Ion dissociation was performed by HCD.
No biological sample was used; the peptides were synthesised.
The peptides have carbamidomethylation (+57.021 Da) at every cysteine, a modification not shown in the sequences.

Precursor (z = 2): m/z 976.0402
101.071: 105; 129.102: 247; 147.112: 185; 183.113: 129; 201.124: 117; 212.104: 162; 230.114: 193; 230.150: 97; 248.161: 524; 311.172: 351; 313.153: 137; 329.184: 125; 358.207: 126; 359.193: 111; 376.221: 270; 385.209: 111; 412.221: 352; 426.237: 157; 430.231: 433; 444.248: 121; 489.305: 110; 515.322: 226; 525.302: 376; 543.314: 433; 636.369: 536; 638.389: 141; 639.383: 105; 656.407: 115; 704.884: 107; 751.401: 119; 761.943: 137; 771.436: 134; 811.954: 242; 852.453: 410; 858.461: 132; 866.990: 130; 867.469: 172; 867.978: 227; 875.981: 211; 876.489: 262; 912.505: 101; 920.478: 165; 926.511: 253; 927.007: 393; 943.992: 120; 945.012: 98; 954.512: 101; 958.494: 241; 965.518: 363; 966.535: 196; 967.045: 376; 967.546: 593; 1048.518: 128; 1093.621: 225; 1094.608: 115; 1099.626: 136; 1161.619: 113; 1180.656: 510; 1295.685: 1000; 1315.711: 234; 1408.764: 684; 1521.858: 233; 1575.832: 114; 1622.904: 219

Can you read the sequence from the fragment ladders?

Neutral mass 1950.066 Da (precursor m/z 976.0402, 2+).

Beginning at water plus a proton (19.018), read the y ions from the C-terminus:
y1 147.112: +128.094 = K
y2 248.161: +101.049 = T
y3 376.221: +128.060 = Q
y4 489.305: +113.084 = L/I
y5 636.369: +147.064 = F
y6 751.401: +115.032 = D
y7 852.453: +101.052 = T
y8 965.518: +113.065 = L/I
y9 1093.621: +128.103 = K
y10 1180.656: +87.035 = S
y11 1295.685: +115.029 = D
y12 1408.764: +113.079 = L/I
y13 1521.858: +113.094 = L/I
y14 1622.904: +101.046 = T
Last y ion to whole peptide (MH+): 328.17 = a stretch of undetermined residues

From the N-terminus, the b series, with one proton (1.007) as its origin:
b2 201.124: +200.117 = possibly L/I + S, or T + V (order not shown)
b3 329.184: +128.060 = Q
b4 430.231: +101.047 = T
b5 543.314: +113.083 = L/I
b6 656.407: +113.093 = L/I
b7 771.436: +115.029 = D
b8 858.461: +87.025 = S
b10 1099.626: +241.165 = possibly K + L/I (order not shown)
b12 1315.711: +216.085 = possibly D + T, or E + S (order not shown)

The steps fix <gap 200.117>QTLLDSKLTDFLQTK, where a mass stands for residues that they leave open. Leu and Ile weigh the same, so both are written L.

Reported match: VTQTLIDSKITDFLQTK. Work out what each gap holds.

The gap of 200.117 is VT, calculated 200.116.
Its calculated mass is 1950.067 Da, and the precursor gives 1950.066.

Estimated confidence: secure
Assignments:
Imm-Q	101.071
y1-H2O+	129.102
y1+	147.112
b2-H2O+	183.113
b2+	201.124
internal-TQ-H2O	212.104
internal-TQ	230.114
y2-H2O+	230.150
y2+	248.161
b3-H2O+	311.172
b3+	329.184
y3-H2O+	358.207
y3-NH3+	359.193
y3+	376.221
b4-H2O+	412.221
b4+	430.231
internal-TQTL	444.248
y4+	489.305
a5+	515.322
b5-H2O+	525.302
b5+	543.314
y5+	636.369
b6-H2O+	638.389
b6-NH3+	639.383
b6+	656.407
y12++	704.884
y6+	751.401
b7+	771.436
y14++	811.954
y7+	852.453
b8+	858.461
y15-H2O++	866.990
y15-NH3++	867.469
y15-NH3++ isotope	867.978
y15++	875.981
y15++ isotope	876.489
y16++	926.511
y16++ isotope	927.007
y8+	965.518
precursor-H2O++	967.045
precursor-NH3++	967.546
y9+	1093.621
b10+	1099.626
y10+	1180.656
y11+	1295.685
b12+	1315.711
y12+	1408.764
y13+	1521.858
b14+	1575.832
y14+	1622.904